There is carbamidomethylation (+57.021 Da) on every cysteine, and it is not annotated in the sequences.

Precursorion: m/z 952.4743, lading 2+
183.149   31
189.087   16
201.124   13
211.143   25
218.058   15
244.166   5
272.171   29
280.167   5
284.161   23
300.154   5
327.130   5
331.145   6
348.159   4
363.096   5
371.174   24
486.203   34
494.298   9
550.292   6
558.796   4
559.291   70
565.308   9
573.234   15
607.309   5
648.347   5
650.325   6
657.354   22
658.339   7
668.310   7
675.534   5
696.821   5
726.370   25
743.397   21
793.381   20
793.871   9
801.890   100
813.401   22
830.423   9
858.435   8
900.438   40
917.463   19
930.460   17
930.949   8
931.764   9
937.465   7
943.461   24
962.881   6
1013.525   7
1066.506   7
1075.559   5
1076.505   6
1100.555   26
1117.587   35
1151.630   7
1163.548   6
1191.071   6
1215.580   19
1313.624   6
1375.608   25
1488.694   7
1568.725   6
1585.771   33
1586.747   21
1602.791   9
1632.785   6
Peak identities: 183.149 LP-CO internal; 189.087 b2+; 201.124 SL internal; 211.143 LP internal; 272.171 y2+; 284.161 b3-H2O+; 363.096 CDS internal; 371.174 PLC internal; 486.203 PLCD internal; 494.298 b5-H2O+; 550.292 y10-H2O++; 559.291 y10++; 573.234 PLCDS internal; 696.821 y12++; 726.370 y6-NH3+; 743.397 y6+; 793.381 y14-NH3++; 801.890 y14++; 813.401 y7-NH3+; 830.423 y7+; 858.435 y15++; 900.438 y8-NH3+; 917.463 y8+; 943.461 parent-H2O++; 1013.525 y9-NH3+; 1100.555 y10-NH3+; 1117.587 y10+; 1215.580 y11-NH3+; 1375.608 y12-NH3+; 1488.694 y13-NH3+; 1602.791 y14+; 1632.785 b15+
Likeliest peptide: TSLPLCDSLSSPSMRPR
How sure: secure
Not ruled out: n/a
Calculated monoisotopic mass: 1902.9292 Da
Precursor mass error: +2.6 ppm
Intensity explained: 73%
Bond coverage: 8 of 16
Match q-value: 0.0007
Protein match: Dynein heavy chain (LMXM_13_1650, E9API9)
Taxon: Leishmania mexicana
Neutral mass: 1902.934 Da

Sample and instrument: In terms of species, the sample is from Leishmania mexicana MHOM/GT/2001/U1103. Conditions of this sample: strain: MHOM/GT/2001/U1103 Cas9 T7; material: flagellar skeletons (axonemes) of promastigotes; genotype: parental (Cas9 T7); extract: detergent- and salt-insoluble flagellar skeleton fraction. The sample was digested using trypsin. Spectra from Q Exactive, fragmentation method HCD.